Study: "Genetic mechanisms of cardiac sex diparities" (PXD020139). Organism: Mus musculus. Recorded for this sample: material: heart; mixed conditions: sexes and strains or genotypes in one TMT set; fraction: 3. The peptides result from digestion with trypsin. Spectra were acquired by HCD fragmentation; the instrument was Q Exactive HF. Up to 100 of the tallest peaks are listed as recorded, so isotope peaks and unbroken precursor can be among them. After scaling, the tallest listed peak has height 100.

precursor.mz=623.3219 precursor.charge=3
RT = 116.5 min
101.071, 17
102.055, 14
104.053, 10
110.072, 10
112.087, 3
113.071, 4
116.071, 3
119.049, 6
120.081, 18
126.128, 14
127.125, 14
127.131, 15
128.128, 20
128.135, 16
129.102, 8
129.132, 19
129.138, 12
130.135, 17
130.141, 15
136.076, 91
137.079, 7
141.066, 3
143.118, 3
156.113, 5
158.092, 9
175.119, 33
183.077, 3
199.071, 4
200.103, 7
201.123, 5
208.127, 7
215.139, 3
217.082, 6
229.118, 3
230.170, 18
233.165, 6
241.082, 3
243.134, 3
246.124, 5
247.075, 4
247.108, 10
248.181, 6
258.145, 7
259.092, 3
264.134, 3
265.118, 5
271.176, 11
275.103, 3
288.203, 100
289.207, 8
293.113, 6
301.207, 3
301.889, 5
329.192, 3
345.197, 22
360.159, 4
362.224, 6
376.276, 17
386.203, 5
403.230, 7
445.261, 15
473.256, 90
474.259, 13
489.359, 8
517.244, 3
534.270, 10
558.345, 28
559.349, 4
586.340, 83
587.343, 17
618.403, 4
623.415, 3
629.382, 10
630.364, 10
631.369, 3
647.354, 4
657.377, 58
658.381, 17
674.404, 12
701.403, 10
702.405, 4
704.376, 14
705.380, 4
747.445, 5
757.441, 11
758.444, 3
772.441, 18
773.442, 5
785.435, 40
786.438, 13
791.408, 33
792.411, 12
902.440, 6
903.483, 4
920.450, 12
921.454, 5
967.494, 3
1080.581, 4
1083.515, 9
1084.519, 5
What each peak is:
175.119  y1 +R
288.203  y2 +L
403.230  y3 +D
534.270  y4 +M
647.354  y5 +L
704.376  y6 +G
791.408  y7 +S
920.450  y8 +E
1083.515  y9 +Y
345.197  b1 +[+229.1629]-D
473.256  b2 +Q
586.340  b3 +L
657.377  b4 +A
785.435  b5 +Q
158.092  y1-NH3
271.176  y2-NH3
386.203  y3-NH3
517.244  y4-NH3
902.440  y8-H2O
445.261  a2
558.345  a3
629.382  a4
757.441  a5
199.071  internal ES-H2O
200.103  internal AQ
201.123  internal DL-CO
217.082  internal ES
229.118  internal DL
247.075  internal MD
258.145  internal SGL
265.118  internal YE-CO
275.103  internal YE-H2O
293.113  internal YE
360.159  internal LMD
101.071  imm. Q
102.055  imm. E
104.053  imm. M
112.087  imm. R-NH3
136.076  imm. Y
230.170  whole tag
126.128  reporter ion
127.125  reporter ion
127.131  reporter ion
128.128  reporter ion
128.135  reporter ion
129.132  reporter ion
129.138  reporter ion
130.135  reporter ion
130.141  reporter ion
137.079  imm. Y isotope
289.207  y2 isotope
474.259  b2 isotope
559.349  a3 isotope
587.343  b3 isotope
658.381  b4 isotope
705.380  y6 isotope
758.444  a5 isotope
786.438  b5 isotope
792.411  y7 isotope
921.454  y8 isotope
1084.519  y9 isotope
Match: [+229.1629]-DQLAQYESGLMDLR
Reliability: 99%
Modified residues: a TMT 6/10/11-plex tag on the N-terminus; Chemical formula: C77[13C]4H131N20[15N]O27S; Monoisotopic mass: 1866.9349 Da; Precursor error: +4.8 ppm; Backbone bonds with an ion: 13 of 13; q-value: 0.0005; Neutral mass: 1866.944 Da